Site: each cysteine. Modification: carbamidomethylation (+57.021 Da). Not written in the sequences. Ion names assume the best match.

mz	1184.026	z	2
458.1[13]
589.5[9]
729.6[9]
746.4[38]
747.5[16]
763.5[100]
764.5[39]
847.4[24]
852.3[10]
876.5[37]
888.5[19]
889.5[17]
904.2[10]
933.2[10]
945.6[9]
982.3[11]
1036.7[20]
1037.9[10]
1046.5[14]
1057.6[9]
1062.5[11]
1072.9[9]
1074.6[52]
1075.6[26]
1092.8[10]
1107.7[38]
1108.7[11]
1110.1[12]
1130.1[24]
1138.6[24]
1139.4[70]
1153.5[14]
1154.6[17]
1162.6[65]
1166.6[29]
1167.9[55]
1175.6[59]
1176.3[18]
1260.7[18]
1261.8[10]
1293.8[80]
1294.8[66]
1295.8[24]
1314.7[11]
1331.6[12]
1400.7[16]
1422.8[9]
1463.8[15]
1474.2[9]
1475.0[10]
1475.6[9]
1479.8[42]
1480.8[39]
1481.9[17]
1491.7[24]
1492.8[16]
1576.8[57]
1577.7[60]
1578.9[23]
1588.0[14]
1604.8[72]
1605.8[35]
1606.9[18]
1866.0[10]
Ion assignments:
* 763.5 = y6
* 876.5 = y7 +I
* 1036.7 = y8 +C
* 1107.7 = y9 +A
* 1293.8 = y10 +W
* 1422.8 = y11 +E
* 1479.8 = y12 +G
* 904.2 = y15^2 +NGR
* 982.3 = y17^2 +VG
* 888.5 = b8
* 945.6 = b9 +G
* 1074.6 = b10 +E
* 1260.7 = b11 +W
* 1331.6 = b12 +A
* 1491.7 = b13 +C
* 1604.8 = b14 +I
* 1057.6 = b10-NH3
* 1314.7 = b12-NH3
* 1046.5 = a10
* 764.5 = y6 isotope
* 1037.9 = y8 isotope
* 1075.6 = b10 isotope
* 1108.7 = y9 isotope
* 1261.8 = b11 isotope
* 1294.8 = y10 isotope
* 1480.8 = y12 isotope
* 1492.8 = b13 isotope
* 1605.8 = b14 isotope
Possible sequences: {"(-nh3)-CTCVGNGRGEWACIPYSQLR": "99%"}
PTMs: ammonia loss on the N-terminus | Calculated monoisotopic mass: 2366.0354 Da | Intensity explained: 50% | Backbone bonds with an ion: 9 of 19 | Protein match: Fibronectin (Fn1, P11276) | Protein positions: 496-515 | Taxon: Mus musculus | Observed mass: 2366.037 Da

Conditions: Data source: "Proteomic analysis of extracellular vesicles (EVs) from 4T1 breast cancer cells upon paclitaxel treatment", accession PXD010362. Sample: Mus musculus. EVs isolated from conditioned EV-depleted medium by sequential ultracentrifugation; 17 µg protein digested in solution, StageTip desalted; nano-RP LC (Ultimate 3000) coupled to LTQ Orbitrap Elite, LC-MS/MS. Instrument of acquisition: LTQ Orbitrap Elite. Fragment tolerance: 0.5 m/z.